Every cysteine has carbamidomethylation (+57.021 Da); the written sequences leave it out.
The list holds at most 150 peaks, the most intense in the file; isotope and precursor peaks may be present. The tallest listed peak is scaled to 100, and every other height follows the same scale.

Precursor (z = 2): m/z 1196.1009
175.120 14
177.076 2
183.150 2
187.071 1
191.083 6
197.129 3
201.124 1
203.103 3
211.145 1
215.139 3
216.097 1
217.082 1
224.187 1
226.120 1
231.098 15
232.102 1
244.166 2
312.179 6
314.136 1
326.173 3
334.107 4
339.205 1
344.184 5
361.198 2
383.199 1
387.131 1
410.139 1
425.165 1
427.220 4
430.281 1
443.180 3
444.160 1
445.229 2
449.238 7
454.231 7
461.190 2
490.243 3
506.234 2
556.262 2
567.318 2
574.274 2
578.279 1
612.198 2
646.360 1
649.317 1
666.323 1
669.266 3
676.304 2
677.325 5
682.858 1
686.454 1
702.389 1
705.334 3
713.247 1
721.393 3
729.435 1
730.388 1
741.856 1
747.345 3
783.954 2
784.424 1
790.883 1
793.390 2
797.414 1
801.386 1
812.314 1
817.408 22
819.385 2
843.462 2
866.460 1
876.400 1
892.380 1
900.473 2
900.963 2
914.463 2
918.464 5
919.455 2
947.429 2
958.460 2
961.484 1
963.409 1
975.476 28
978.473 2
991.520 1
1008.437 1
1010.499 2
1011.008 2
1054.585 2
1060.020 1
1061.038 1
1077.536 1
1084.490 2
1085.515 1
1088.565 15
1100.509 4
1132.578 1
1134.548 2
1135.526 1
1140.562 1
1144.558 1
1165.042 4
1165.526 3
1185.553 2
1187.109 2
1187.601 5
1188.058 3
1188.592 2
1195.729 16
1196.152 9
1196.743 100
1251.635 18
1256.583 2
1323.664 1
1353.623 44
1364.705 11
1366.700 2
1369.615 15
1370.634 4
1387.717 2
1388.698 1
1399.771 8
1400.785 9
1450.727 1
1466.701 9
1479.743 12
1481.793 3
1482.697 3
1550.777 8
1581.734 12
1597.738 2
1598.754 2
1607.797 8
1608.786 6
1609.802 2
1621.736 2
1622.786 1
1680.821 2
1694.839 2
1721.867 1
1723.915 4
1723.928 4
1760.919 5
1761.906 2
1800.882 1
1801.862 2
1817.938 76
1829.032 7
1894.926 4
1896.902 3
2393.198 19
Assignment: TEITEPLGADLYIGTPAAEHHR, near certain, 99%
Modified residues: none
Chemical formula: C105H163N29O35
Monoisotopic mass: 2390.1866 Da
Mass error: +0.3 ppm
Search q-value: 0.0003
Protein match: Beta-lactamase (ampC, A0ABY3Z5A0)
Protein positions: 185-206
Neutral mass: 2390.187 Da
Peak labels: y1 175.12 | int PL-CO 183.15 | int AD 187.07 | int IT-H2O 197.13 | a2 203.10 | int PL 211.15 | int IT 215.14 | b2 231.10 | b2 M+1 232.10 | y2 312.18 | b3-H2O 326.17 | int PLGA 339.21 | b3 344.18 | b4-H2O 427.22 | b4 445.23 | y3 449.24 | int PLGAD 454.23 | int PAAEH 506.23 | b5-H2O 556.26 | int PLGADL 567.32 | b5 574.27 | y4 578.28 | y5 649.32 | y12++ 682.86 | y7 817.41 | y17-H2O++ 900.47 | y17-NH3++ 900.96 | y8 918.46 | y9-NH3 958.46 | y9 975.48 | y10 1088.57 | parent-H2O++ 1187.11 | parent-NH3++ 1187.60 | y11 1251.64 | y12 1364.71 | y13 1479.74 | y14 1550.78 | y15 1607.80 | y17 1817.94

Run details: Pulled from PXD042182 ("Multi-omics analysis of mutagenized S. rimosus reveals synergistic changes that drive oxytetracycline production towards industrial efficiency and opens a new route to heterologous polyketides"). The sample comes from Streptomyces rimosus subsp. rimosus. The sample: material: cells. The proteins had been digested by trypsin. Mass spectrometer: Q Exactive HF. The software merged each recognised isotope cluster into one peak at charge 1.